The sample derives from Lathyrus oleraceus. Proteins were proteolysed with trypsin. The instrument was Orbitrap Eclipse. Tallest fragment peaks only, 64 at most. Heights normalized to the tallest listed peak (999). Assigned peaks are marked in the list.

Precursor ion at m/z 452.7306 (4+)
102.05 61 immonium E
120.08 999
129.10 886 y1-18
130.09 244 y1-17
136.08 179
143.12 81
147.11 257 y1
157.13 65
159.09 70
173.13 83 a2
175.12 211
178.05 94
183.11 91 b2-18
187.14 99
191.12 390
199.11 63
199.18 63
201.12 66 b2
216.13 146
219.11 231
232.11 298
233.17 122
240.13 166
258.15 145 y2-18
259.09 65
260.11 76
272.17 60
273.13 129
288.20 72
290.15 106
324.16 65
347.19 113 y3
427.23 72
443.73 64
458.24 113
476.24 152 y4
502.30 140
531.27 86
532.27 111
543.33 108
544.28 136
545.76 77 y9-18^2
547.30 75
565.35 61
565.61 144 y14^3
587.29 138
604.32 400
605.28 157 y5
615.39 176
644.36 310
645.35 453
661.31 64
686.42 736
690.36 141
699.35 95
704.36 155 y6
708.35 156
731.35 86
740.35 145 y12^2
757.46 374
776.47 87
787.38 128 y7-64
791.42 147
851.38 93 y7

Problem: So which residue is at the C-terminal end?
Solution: K (lysine).

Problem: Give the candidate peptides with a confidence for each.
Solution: LSKEEIEKM(+15.99)VEEAEK
Confidence: 0.99
Alternative assignments: -

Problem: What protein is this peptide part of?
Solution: Mediator of RNA polymerase II transcription subunit 37c (KIW84_035583, A0A9D4Y742, Pisum sativum), residues 516 to 530 (other genes whose proteins hold it: 2).

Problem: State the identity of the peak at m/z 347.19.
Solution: m/z 347.19 corresponds to y3, i.e. the last 3 residues (AEK), charge 1+.

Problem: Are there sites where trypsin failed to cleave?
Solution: 2 altogether: after K3 and K8.

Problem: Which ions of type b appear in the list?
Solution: b2.